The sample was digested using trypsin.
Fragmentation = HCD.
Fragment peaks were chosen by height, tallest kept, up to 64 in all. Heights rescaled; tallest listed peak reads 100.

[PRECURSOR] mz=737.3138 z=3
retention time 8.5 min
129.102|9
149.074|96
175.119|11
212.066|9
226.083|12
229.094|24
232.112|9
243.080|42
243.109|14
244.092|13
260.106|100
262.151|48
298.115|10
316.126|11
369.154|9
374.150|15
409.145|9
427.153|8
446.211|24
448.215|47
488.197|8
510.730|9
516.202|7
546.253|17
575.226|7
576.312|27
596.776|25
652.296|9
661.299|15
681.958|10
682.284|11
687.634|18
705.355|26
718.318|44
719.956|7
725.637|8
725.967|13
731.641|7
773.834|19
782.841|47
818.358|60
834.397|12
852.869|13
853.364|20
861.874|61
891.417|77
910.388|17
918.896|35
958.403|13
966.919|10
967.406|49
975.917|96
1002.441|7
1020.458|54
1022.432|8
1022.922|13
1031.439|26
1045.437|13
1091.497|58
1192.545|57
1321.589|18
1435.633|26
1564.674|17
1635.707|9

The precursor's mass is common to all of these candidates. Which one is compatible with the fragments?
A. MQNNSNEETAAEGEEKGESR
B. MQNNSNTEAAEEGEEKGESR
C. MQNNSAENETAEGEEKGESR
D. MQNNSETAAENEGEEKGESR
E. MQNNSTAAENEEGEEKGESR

Answer C: MQNNSAENETAEGEEKGESR.

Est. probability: 99%
Matched peaks: 175.119 y1, 226.083 EN-H2O internal, 229.094 NN internal, 232.112 a2, 243.080 b2-NH3, 243.109 QN internal, 244.092 EN internal, 260.106 b2, 262.151 y2, 298.115 NNS-H2O internal, 316.126 NNS internal, 374.150 b3, 446.211 y8^2, 448.215 y4, 488.197 b4, 510.730 y9^2, 546.253 y10^2, 575.226 b5, 576.312 y5, 596.776 y11^2, 652.296 y12-H2O^2, 661.299 y12^2, 705.355 y6, 718.318 y13^2, 731.641 precursor-NH3^3, 773.834 y14-H2O^2, 782.841 y14^2, 818.358 y15^2, 834.397 y7, 852.869 y16-H2O^2, 853.364 y16-NH3^2, 861.874 y16^2, 891.417 y8, 918.896 y17^2, 966.919 y18-H2O^2, 967.406 y18-NH3^2, 975.917 y18^2, 1002.441 y9-H2O, 1020.458 y9, 1031.439 y19-NH3^2, 1091.497 y10, 1192.545 y11, 1321.589 y12, 1435.633 y13, 1564.674 y14, 1635.707 y15